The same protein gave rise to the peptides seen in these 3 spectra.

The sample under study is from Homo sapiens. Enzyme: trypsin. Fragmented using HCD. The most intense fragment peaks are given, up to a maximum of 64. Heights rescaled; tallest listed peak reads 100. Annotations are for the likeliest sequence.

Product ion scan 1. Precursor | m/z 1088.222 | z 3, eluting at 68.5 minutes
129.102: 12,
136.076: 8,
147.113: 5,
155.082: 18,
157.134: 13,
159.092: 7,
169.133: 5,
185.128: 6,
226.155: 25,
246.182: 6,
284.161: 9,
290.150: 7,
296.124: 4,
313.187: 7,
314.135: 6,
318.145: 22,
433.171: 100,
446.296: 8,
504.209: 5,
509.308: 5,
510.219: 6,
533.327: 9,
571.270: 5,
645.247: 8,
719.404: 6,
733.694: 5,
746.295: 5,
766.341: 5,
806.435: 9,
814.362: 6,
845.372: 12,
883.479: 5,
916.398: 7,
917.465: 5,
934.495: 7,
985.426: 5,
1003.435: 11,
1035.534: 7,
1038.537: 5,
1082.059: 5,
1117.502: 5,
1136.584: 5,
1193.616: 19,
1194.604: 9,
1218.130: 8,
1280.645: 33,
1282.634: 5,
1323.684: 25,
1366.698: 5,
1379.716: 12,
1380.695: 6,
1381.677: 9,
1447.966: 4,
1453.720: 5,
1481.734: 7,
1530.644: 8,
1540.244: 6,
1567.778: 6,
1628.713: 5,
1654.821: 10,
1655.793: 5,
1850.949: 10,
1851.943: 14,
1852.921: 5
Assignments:
| m/z | ion |
|---|---|
| 129.102 | y1-H2O |
| 136.076 | imm(Y) |
| 147.113 | y1 |
| 157.134 | a2 |
| 159.092 | imm(W) |
| 185.128 | b2 |
| 246.182 | y2 |
| 284.161 | internal PVS |
| 296.124 | internal PDT-H2O |
| 313.187 | internal SPK |
| 314.135 | internal PDT |
| 318.145 | internal PGY |
| 433.171 | internal PGYD |
| 446.296 | y4 |
| 509.308 | internal PKPVS |
| 533.327 | y5 |
| 571.270 | internal PDTVAS |
| 645.247 | internal PGYDPD |
| 719.404 | y6 |
| 806.435 | y7 |
| 917.465 | y8-NH3 |
| 934.495 | y8 |
| 1035.534 | y9 |
| 1038.537 | y20^2 |
| 1082.059 | y21^2 |
| 1136.584 | y10 |
| 1193.616 | y11 |
| 1280.645 | y12 |
| 1323.684 | y26^2 |
| 1379.716 | y13 |
| 1453.720 | y28-H2O^2 |
| 1567.778 | y15 |
| 1654.821 | y16 |
| 1850.949 | y18 |
| 1851.943 | y18 iso1 |
Top candidate: LAPGYDPDTVASPKPVSSTVSGTTQSWSSLVK
Est. probability: 0.99
Other candidates: -

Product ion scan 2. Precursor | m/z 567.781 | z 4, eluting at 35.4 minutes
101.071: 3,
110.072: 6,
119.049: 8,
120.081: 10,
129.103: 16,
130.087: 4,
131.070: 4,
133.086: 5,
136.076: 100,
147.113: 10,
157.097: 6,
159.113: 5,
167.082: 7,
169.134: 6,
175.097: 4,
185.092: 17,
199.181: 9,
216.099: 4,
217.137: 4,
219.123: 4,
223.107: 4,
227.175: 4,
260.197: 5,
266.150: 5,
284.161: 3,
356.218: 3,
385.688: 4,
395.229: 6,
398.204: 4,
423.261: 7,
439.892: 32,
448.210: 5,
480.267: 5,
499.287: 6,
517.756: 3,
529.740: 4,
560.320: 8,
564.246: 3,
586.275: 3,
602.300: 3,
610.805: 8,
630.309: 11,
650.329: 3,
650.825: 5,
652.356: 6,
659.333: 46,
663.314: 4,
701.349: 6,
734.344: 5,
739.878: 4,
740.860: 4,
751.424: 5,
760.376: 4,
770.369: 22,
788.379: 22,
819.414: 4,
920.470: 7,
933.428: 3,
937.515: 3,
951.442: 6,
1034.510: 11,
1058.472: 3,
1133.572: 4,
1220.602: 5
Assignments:
| m/z | ion |
|---|---|
| 110.072 | imm(H) |
| 129.103 | y1-H2O |
| 130.087 | y1-NH3 |
| 136.076 | imm(Y) |
| 147.113 | y1 |
| 157.097 | internal PS-CO |
| 167.082 | internal PS-H2O |
| 185.092 | internal PS |
| 216.099 | internal NT |
| 260.197 | y2 |
| 266.150 | internal PSV-H2O |
| 284.161 | internal PSV |
| 385.688 | b8-H2O^2 |
| 398.204 | internal PSVN |
| 423.261 | y3 |
| 439.892 | y11^3 |
| 517.756 | y8^2 |
| 560.320 | y4 |
| 602.300 | y10-NH3^2 |
| 610.805 | y10^2 |
| 630.309 | b6 |
| 650.329 | y11-H2O^2 |
| 650.825 | y11-NH3^2 |
| 659.333 | y11^2 |
| 701.349 | b7 |
| 740.860 | y12^2 |
| 770.369 | b8-H2O |
| 788.379 | b8 |
| 819.414 | y6 |
| 920.470 | y7 |
| 933.428 | b9-H2O |
| 951.442 | b9 |
| 1034.510 | y8 |
| 1133.572 | y9 |
| 1220.602 | y10 |
Top candidate: KVDATDASYPSVNTC[+57.0215]VHYLK
Est. probability: 0.99
Other candidates: -

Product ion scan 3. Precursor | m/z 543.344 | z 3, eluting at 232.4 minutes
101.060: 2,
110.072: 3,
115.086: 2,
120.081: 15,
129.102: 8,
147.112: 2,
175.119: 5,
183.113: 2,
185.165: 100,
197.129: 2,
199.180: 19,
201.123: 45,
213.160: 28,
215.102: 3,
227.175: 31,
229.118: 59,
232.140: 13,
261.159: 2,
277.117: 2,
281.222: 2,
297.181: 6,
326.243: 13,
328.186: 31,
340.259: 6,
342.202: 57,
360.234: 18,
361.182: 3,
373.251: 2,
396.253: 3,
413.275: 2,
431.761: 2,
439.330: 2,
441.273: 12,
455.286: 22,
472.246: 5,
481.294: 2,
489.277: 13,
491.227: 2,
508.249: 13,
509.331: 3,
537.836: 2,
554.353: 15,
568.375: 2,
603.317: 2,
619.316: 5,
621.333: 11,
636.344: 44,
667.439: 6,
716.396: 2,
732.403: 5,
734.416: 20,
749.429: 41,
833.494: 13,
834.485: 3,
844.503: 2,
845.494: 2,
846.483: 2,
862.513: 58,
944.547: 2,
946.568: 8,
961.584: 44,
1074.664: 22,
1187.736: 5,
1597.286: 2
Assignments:
| m/z | ion |
|---|---|
| 120.081 | imm(F) |
| 129.102 | y1-H2O |
| 147.112 | y1 |
| 185.165 | a2 |
| 199.180 | internal LL-CO |
| 201.123 | internal DL-CO |
| 213.160 | b2 |
| 215.102 | internal VD |
| 227.175 | internal LL |
| 229.118 | internal DL |
| 261.159 | internal LF |
| 277.117 | internal FE |
| 326.243 | internal LLV |
| 328.186 | b3 |
| 340.259 | internal LLL |
| 342.202 | internal DLL |
| 360.234 | y3 |
| 413.275 | a4 |
| 431.761 | y7^2 |
| 439.330 | internal LLLV |
| 441.273 | b4 |
| 455.286 | internal DLLL |
| 472.246 | y4-NH3 |
| 481.294 | y8^2 |
| 489.277 | y4 |
| 537.836 | y9^2 |
| 554.353 | b5 |
| 619.316 | y5-NH3 |
| 636.344 | y5 |
| 667.439 | b6 |
| 732.403 | y6-NH3 |
| 749.429 | y6 |
| 844.503 | y7-H2O |
| 845.494 | y7-NH3 |
| 862.513 | y7 |
| 944.547 | y8-NH3 |
| 961.584 | y8 |
| 1074.664 | y9 |
Top candidate: LVDLLLVLLFEGRK
Est. probability: 0.99
Other candidates: -

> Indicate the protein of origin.
E3 ubiquitin-protein ligase HECTD1 (HECTD1, Q9ULT8).